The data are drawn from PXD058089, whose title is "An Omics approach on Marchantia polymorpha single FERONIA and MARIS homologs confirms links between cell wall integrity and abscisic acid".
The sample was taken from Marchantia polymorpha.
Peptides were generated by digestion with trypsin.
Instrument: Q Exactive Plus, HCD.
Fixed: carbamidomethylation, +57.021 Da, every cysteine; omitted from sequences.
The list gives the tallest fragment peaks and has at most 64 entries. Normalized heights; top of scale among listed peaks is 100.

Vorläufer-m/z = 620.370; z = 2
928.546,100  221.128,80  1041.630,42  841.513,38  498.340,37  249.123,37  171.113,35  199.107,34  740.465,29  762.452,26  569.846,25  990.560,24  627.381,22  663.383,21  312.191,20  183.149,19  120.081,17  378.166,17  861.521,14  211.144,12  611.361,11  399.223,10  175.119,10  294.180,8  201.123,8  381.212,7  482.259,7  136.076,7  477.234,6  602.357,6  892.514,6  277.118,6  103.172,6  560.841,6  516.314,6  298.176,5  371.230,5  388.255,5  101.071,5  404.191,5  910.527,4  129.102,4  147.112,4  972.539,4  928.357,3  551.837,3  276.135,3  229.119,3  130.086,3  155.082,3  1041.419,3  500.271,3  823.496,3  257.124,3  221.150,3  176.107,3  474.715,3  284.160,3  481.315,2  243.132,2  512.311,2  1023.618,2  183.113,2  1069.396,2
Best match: TPLSTLEPILR (confidence 99%)
PTMs: none | Molecular formula: C56H98N14O17 | Calculated mass: 1238.7234 Da | Cleavages seen: 8 of 10 | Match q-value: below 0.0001 | Residues the ladder does not order: P8-L10
Peaks accounted for: 171.113 [a2]; 175.119 [y1]; 183.113 [int LS-H2O]; 183.149 [int PL-CO]; 199.107 [b2]; 201.123 [int LS]; 211.144 [int PL]; 243.132 [int LE]; 294.180 [b3-H2O]; 298.176 [int PLS]; 312.191 [b3]; 371.230 [a4]; 381.212 [b4-H2O]; 399.223 [b4]; 481.315 [y4-NH3]; 482.259 [b5-H2O]; 498.340 [y4]; 500.271 [b5]; 512.311 [y9-H2O^2]; 560.841 [y10-H2O^2]; 569.846 [y10^2]; 611.361 [parent-H2O^2]; 627.381 [y5]; 740.465 [y6]; 823.496 [y7-H2O]; 841.513 [y7]; 910.527 [y8-H2O]; 928.546 [y8]; 1023.618 [y9-H2O]; 1041.630 [y9]
Likely also present: TFEVVFQQLK/2 at m/z 619.84, with 147.112 [y1]; 249.123 [b2]; 378.166 [b3]; 388.255 [y3]; 477.234 [b4]; 516.314 [y4]; 663.383 [y5]; 762.452 [y6]; 861.521 [y7]; 990.560 [y8]